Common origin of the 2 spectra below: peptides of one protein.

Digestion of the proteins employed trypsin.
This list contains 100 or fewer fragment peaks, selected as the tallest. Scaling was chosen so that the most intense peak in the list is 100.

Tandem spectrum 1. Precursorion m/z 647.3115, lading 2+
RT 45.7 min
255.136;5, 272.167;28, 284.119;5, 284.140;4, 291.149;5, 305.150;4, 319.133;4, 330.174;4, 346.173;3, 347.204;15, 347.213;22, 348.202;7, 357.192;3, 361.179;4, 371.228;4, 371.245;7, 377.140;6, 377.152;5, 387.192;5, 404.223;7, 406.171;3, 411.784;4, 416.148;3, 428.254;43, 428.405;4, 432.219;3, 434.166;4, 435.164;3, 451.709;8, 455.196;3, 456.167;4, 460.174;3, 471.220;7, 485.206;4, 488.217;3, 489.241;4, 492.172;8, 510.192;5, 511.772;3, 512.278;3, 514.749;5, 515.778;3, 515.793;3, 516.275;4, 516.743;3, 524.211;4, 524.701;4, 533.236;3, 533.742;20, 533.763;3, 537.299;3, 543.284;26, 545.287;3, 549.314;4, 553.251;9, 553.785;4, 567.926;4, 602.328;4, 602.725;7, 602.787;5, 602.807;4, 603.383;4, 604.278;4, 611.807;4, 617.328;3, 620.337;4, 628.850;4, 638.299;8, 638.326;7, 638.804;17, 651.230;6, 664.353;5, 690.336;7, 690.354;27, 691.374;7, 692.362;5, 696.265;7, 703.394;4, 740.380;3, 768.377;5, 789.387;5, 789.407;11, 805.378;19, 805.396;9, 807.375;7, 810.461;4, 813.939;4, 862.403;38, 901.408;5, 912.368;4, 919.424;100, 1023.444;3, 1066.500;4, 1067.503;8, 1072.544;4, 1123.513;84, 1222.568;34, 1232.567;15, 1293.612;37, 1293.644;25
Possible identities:
#1 AVGFGGDFDGVPR: 0.99
Assignments: 272.167 y2 | 357.192 b4-H2O | 371.245 y3 | 404.223 a5 | 428.254 y4 | 432.219 b5 | 451.709 y9-NH3++ | 489.241 b6 | 533.742 y10++ | 543.284 y5 | 553.251 y11-H2O++ | 602.787 y12-H2O++ | 604.278 b7 | 611.807 y12++ | 638.299 parent-H2O++ | 638.804 parent-NH3++ | 690.354 y6 | 805.378 y7 | 862.403 y8 | 901.408 y9-H2O | 919.424 y9 | 1066.500 y10 | 1123.513 y11 | 1222.568 y12 | 1293.612 parent

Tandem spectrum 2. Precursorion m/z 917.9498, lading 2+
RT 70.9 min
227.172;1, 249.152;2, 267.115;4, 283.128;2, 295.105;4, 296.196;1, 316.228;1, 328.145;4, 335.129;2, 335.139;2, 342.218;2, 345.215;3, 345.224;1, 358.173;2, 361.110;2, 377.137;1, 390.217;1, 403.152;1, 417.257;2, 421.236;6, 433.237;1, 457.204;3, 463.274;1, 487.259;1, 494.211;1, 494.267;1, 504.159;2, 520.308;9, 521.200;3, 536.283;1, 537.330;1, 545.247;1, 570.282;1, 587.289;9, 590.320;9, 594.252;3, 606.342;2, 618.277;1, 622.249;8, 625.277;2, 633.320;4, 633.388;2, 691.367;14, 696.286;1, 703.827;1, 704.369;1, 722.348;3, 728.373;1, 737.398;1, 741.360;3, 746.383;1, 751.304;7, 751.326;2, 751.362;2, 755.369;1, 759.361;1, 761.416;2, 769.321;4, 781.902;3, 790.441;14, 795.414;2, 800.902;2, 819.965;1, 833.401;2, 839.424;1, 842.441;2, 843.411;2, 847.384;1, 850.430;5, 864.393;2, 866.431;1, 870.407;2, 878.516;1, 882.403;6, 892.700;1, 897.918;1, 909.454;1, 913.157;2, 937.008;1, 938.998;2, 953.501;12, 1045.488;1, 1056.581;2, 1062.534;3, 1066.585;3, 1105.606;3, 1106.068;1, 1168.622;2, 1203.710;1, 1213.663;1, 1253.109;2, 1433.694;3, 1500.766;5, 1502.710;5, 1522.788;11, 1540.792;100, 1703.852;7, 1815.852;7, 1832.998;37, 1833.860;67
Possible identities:
#1 MYPETFLYVTSSAGIR: 0.99
Assignments: 267.115 a2 | 295.105 b2 | 345.224 y3 | 521.200 b4 | 590.320 y6 | 622.249 b5 | 691.367 y7 | 751.304 b6-H2O | 751.362 int(PETFLY) | 769.321 b6 | 790.441 y8 | 864.393 b7-H2O | 882.403 b7 | 909.454 parent-NH3++ | 953.501 y9 | 1066.585 y10 | 1213.663 y11 | 1522.788 y14-H2O | 1540.792 y14 | 1703.852 y15

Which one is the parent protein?
Dipeptidase 1 (DPEP1, P16444, Homo sapiens).

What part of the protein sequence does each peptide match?
MYPETFLYVTSSAGIR (111-126), AVGFGGDFDGVPR (298-310).

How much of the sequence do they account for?
Of the 411 residues in the protein, the peptides cover 29, or 7%.